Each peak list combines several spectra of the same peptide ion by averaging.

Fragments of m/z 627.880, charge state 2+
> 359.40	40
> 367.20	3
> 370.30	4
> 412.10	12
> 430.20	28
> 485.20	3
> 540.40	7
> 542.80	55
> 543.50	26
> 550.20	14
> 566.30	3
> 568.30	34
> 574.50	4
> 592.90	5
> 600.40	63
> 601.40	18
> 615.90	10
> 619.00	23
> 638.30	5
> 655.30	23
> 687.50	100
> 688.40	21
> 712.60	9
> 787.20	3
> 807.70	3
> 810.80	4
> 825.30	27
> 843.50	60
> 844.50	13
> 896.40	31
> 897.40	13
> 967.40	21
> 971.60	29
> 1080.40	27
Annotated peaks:
359.40 y_3 +AIR
430.20 y_4 +A
543.50 y_5 +L
600.40 y_6 +G
687.50 y_7 +S
843.50 y_9 +GV
971.60 y_11 +GA
542.80 y_12^2+ +I
412.10 b_5
568.30 b_7 +GV
655.30 b_8 +S
712.60 b_9 +G
825.30 b_10 +L
896.40 b_11 +A
967.40 b_12 +A
1080.40 b_13 +I
550.20 b_7-H2O
638.30 b_8-NH3
540.40 a_7
619.00 parent-H2O^2+
601.40 y_6 M+1
688.40 y_7 M+1
844.50 y_9 M+1
897.40 b_11 M+1
Rank 1: AVIGAGVSGLAAIR, probability 99%
Modified residues: none | Elemental formula: C55H99N17O16 | Share of listed intensity explained: 94% | Residues whose order the peaks leave open: A1-V2, G4-A5, G6-V7

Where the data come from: In terms of species, the sample is from Rattus norvegicus. The method of fragmentation was CID. Expect fragment mass errors of up to 0.5 m/z.